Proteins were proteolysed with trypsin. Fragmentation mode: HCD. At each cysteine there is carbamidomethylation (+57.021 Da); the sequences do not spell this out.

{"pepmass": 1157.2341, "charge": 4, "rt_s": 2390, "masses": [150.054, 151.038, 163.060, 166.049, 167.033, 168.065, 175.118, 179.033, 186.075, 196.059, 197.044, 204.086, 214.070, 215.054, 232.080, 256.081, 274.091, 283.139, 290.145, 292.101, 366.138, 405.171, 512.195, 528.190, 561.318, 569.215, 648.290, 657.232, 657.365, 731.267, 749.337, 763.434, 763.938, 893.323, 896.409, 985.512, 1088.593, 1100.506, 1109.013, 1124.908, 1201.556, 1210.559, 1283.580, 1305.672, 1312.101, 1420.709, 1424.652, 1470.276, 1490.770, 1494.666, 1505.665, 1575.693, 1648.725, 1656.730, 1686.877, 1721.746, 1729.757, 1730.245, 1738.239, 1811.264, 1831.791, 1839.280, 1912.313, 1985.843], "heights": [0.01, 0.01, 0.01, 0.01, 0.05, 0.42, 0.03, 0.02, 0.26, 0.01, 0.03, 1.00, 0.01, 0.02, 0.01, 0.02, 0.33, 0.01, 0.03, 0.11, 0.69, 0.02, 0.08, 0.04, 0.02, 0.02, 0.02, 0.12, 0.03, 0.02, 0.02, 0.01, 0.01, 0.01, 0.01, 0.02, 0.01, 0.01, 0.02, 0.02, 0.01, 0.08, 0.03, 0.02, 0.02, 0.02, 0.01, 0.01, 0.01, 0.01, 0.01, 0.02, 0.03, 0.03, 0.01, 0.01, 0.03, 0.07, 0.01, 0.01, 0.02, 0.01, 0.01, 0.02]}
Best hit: SLGSGGSVSQLFSNFTGSVDDR carrying about 2409 Da of N-glycan of unsettled composition - 0.90
Neutral mass: 4624.907 Da
Ion assignments:
y1 +R 175.118
y2 +D 290.145
y3 +D 405.171
y6 +GSV 648.290
y7 +T 749.337
y8 +F 896.409
ox HexNAc-2H2O 168.065
ox HexNAc-H2O 186.075
ox HexNAc 204.086
ox NeuAc-H2O 274.091
ox NeuAc 292.101
ox HexHexNAc 366.138
ox HexHexNAcFuc 512.195
ox Hex2HexNAc 528.190
ox HexHexNAcNeuAc 657.232
Y0^2 1109.013
Y1^2 1210.559
Y1+Fuc^2 1283.580
Y2^2 1312.101